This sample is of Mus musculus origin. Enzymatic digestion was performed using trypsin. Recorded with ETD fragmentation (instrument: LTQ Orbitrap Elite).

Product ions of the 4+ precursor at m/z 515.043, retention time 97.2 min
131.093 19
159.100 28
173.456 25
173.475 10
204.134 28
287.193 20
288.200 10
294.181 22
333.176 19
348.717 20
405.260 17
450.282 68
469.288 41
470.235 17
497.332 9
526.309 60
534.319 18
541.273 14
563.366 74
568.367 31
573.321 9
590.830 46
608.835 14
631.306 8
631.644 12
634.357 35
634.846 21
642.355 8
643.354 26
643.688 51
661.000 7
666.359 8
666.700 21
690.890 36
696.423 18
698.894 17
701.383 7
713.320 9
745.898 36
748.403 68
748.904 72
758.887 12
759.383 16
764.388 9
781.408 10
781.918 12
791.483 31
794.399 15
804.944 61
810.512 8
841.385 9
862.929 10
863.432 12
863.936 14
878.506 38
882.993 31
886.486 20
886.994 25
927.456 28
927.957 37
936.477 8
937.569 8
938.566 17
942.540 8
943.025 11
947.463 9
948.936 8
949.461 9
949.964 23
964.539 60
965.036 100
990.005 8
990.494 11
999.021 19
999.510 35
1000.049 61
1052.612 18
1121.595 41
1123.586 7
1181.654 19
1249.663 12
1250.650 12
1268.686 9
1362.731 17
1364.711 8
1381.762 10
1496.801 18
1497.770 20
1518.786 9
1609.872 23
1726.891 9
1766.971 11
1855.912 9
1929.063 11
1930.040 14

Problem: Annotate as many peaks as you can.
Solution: 131.093: z1; 287.193: z2; 288.200: z2+H; 294.181: c2; 348.717: z6^2; 405.260: z7^2; 450.282: c3; 469.288: z8^2; 497.332: z4; 526.309: z9^2; 563.366: c4; 568.367: z5; 590.830: z10^2; 643.354: c16^3; 643.688: c16^3 isotope; 690.890: z12^2; 696.423: z6; 745.898: c12^2; 748.403: z13^2; 748.904: z13^2 isotope; 791.483: c6; 804.944: z14^2; 878.506: c7; 882.993: z15^2; 886.486: c15^2; 886.994: c15^2 isotope; 937.569: z8; 964.539: c16^2; 965.036: c16^2 isotope; 1121.595: c9; 1181.654: z10+H; 1249.663: c10; 1268.686: z11+H; 1362.731: c11; 1496.801: z13+H; 1929.063: z16+H

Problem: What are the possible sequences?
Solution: LYRLDLSENQIQAIPRK, probability 99%

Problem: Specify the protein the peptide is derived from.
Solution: Slit homolog 2 protein (Slit2, Q9R1B9), residues 129 to 145.